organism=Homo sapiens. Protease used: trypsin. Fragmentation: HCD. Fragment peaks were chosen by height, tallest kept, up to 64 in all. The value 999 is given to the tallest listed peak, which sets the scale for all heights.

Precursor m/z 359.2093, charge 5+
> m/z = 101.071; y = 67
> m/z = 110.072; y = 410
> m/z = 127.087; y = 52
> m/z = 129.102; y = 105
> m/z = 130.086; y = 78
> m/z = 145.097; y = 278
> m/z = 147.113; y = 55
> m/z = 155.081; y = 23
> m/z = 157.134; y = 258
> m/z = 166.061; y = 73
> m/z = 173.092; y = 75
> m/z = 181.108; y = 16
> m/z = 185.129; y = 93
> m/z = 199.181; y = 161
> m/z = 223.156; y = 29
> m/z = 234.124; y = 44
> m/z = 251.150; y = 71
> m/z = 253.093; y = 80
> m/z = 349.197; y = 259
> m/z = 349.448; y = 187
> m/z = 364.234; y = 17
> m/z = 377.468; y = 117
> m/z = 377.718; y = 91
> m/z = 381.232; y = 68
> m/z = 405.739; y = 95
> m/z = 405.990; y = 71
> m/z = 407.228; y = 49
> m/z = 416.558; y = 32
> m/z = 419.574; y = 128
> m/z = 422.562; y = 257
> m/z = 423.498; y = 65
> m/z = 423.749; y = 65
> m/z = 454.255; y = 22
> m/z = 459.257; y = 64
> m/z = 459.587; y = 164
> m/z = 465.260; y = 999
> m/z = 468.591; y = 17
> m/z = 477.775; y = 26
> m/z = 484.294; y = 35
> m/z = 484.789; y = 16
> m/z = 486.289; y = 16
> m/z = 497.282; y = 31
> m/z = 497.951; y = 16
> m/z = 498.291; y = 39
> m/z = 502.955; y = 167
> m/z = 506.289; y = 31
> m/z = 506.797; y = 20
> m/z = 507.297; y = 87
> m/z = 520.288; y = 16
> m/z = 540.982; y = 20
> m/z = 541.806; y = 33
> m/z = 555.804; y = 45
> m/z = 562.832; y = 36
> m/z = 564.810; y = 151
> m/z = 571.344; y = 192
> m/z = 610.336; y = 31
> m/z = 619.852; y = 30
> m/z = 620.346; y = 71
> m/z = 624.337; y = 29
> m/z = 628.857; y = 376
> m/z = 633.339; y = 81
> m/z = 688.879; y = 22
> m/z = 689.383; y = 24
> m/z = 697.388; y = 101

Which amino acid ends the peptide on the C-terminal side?
Lysine (K)

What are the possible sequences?
TALIHDGLARGIREAAK
Conf.: 0.99

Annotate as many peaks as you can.
* 147.113 = y(1)
* 145.097 = y(3)++
* 486.289 = y(9)++
* 571.344 = y(11)++
* 381.232 = y(11)+++
* 628.857 = y(12)++
* 419.574 = y(12)+++
* 697.388 = y(13)++
* 465.260 = y(13)+++
* 502.955 = y(14)+++
* 173.092 = b(2)
* 129.102 = y(1)-H2O
* 130.086 = y(1)-NH3
* 477.775 = y(9)-NH3++
* 562.832 = y(11)-NH3++
* 619.852 = y(12)-H2O++
* 620.346 = y(12)-NH3++
* 688.879 = y(13)-NH3++
* 155.081 = b(2)-H2O
* 633.339 = b(6)-H2O
* 157.134 = int. AL-CO
* 185.129 = int. AL
* 223.156 = int. IH-CO
* 251.150 = int. IH
* 253.093 = int. HD
* 364.234 = int. LIH
* 110.072 = Imm-H
* 689.383 = y(13)-NH3++ isotope

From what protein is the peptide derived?
Small ribosomal subunit protein eS12 (RPS12, P25398), residues 24 to 40.